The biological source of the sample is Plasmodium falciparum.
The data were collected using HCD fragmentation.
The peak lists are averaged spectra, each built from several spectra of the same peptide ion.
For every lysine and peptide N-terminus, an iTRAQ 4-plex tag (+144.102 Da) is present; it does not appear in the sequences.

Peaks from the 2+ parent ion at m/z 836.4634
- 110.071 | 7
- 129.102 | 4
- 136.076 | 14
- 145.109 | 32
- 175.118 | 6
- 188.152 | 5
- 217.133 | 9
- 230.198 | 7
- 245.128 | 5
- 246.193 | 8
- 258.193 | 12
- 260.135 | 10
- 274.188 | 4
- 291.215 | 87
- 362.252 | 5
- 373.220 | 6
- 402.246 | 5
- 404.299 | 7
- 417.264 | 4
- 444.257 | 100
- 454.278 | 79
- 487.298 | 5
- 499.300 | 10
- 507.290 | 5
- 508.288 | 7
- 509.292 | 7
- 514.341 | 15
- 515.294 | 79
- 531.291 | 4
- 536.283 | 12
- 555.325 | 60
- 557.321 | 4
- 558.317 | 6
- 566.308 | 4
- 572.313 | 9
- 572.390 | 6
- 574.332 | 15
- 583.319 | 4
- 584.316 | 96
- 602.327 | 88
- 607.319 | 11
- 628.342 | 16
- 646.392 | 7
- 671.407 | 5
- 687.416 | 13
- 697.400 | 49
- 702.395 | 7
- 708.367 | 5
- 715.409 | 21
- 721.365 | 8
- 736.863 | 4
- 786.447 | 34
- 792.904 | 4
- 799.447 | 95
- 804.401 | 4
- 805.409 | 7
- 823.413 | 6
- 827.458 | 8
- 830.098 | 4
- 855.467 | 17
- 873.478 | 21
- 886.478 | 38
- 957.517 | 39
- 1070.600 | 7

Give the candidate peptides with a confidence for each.
LGEASIASPFTYK - high, 99%

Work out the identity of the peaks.
* 291.215 = y1
* 454.278 = y2
* 555.325 = y3
* 702.395 = y4
* 799.447 = y5
* 886.478 = y6
* 957.517 = y7
* 1070.600 = y8
* 258.193 = b1
* 444.257 = b3
* 515.294 = b4
* 602.327 = b5
* 715.409 = b6
* 786.447 = b7
* 873.478 = b8
* 274.188 = y1-NH3
* 584.316 = b5-H2O
* 697.400 = b6-H2O
* 855.467 = b8-H2O
* 230.198 = a1
* 487.298 = a4
* 574.332 = a5
* 687.416 = a6
* 827.458 = precursor-H2O++
* 217.133 = internal PF-CO
* 245.128 = internal PF
* 136.076 = Y immonium
* 145.109 = tag ion